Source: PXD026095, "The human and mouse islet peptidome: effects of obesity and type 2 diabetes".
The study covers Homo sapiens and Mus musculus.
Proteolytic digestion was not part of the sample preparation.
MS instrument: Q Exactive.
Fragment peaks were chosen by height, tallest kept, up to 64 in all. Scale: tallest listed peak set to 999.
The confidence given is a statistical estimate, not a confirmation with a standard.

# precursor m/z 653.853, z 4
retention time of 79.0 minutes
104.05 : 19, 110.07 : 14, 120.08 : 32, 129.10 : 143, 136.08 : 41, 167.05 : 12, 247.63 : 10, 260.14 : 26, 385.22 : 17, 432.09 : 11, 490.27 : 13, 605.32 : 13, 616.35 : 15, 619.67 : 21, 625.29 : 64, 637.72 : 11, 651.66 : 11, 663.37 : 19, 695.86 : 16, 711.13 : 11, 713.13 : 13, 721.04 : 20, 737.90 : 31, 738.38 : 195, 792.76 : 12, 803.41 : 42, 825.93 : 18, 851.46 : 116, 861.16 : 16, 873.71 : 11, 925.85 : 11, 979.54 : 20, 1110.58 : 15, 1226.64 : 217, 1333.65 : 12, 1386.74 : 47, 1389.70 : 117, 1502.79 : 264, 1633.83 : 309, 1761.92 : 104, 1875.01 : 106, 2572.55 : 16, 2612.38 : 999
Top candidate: RLDLAGRDLTDYLMKILTERGY
Match confidence: highly likely
Close rivals: none
Modifications: none | Molecular formula: C115H190N32O35S | Cleavages seen: 8 of 21 | Order not fixed by the main ion series: R1-D3, L4-D11, T18-Y22
Peak assignments: 2612.38 is p | 1633.83 is b14 | 1502.79 is b13 | 1226.64 is b11 | 738.38 is y6 | 1389.70 is b12 | 851.46 is y7 | 1875.01 is b16 | 1761.92 is b15 | 625.29 is y5 | 1386.74 is y11 | 136.08 is immonium Y | 260.14 is int MK | 104.05 is immonium M | 663.37 is b17(3+) | 385.22 is b3 | 605.32 is b11-NH3(2+)